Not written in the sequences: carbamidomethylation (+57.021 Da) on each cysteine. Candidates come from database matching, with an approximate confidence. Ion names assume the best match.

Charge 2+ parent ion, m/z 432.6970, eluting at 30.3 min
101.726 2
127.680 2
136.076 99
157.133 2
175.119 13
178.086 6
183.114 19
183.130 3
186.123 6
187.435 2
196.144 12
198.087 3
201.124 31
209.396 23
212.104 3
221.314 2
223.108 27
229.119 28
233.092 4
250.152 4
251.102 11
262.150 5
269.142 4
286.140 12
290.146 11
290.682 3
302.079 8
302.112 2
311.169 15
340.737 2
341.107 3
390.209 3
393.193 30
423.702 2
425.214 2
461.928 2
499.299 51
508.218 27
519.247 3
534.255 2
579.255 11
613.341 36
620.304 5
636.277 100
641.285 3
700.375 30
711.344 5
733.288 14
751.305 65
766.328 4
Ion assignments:
y1: 175.119
a2: 201.124
b2: 229.119
y2: 262.150
b3: 286.140
y3: 393.193
y4: 508.218
y5: 579.255
y6: 636.277
y7-H2O: 733.288
y7: 751.305
Matches:
* LN[+0.9840]GADMSR (confidence 0.99)
Mods: deamidation on N2
Formula: C33H57N11O14S
Calculated monoisotopic mass: 863.3807 Da
Explained intensity: 44%
Cleavages seen: 7 of 7
Residues whose order the peaks leave open: none

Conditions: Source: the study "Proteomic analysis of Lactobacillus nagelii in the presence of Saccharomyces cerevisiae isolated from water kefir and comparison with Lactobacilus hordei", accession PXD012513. Experimental condition: organism: Liquorilactobacillus hordei; strain: TMW 1.1822; material: whole culture cells; treatment: none (single culture); time: 10 hour; medium: water kefir medium. Protein cleavage by trypsin. The peptide ions were fragmented by HCD; the mass spectrometer was Q Exactive HF.